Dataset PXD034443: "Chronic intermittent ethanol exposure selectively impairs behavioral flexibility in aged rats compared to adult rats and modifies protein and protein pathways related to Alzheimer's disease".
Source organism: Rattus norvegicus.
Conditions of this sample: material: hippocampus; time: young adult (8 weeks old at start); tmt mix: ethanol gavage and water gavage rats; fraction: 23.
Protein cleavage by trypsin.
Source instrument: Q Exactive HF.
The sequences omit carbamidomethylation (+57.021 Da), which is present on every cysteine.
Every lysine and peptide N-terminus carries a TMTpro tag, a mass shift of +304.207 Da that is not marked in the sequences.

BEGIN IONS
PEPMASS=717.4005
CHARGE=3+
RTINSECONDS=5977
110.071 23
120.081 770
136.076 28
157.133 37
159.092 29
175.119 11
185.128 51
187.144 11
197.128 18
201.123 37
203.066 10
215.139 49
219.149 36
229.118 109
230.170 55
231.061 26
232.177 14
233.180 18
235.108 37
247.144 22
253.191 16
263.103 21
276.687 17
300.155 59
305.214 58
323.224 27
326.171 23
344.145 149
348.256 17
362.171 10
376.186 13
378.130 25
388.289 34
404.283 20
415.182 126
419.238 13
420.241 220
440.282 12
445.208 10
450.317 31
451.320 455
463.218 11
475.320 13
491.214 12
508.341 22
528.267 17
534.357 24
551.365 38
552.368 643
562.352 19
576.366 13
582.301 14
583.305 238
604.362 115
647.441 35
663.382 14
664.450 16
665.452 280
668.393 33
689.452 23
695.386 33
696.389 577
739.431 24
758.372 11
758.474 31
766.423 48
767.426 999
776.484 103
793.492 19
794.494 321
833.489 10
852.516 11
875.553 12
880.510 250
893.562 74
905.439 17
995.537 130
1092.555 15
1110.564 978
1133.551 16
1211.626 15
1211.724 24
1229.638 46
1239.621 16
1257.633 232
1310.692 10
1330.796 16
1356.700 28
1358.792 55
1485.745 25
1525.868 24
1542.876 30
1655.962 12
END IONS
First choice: N[Deamidated]YIALDDFVELTK (very high, 99%)
Modifications: deamidation on N1 | Formula: C87[13C]14H158N16[15N]4O30 | Intensity explained: 88% | Bonds covered: 12 of 12 | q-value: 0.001 | Protein: Wolframin ER transmembrane glycoprotein (Wfs1, E9PT53) | Taxon: Rattus norvegicus | Residues the ladder does not order: none
Peak assignments:
767.43	b4
1110.56	b7
120.08	immonium F
552.37	y2
696.39	b3
451.32	y1
794.49	y4
665.45	y3
880.51	b5
583.31	b2
1257.63	b8
420.24	b1
344.15	internal LDD
995.54	b6
415.18	internal ALDD
229.12	internal LD
776.48	y4-18
893.56	y5
300.16	internal ALD
305.21	whole tag
185.13	internal IA
215.14	internal LT
1229.64	a8
235.11	internal DF-28
157.13	internal IA-28
201.12	internal LD-28
219.15	internal FV-28
647.44	y3-18
668.39	a3
136.08	immonium Y
1356.70	b9
231.06	internal DD
378.13	internal DDF
1485.75	b10
534.36	y2-18
739.43	a4
247.14	internal FV
263.10	internal DF
197.13	internal LT-18
276.69	y2(2+)
1239.62	b8-18
1092.56	b7-18
376.19	internal FVE
491.21	internal LDDF
875.55	y5-18
852.52	a5
187.14	internal LT-28
362.17	internal DFV
203.07	internal DD-28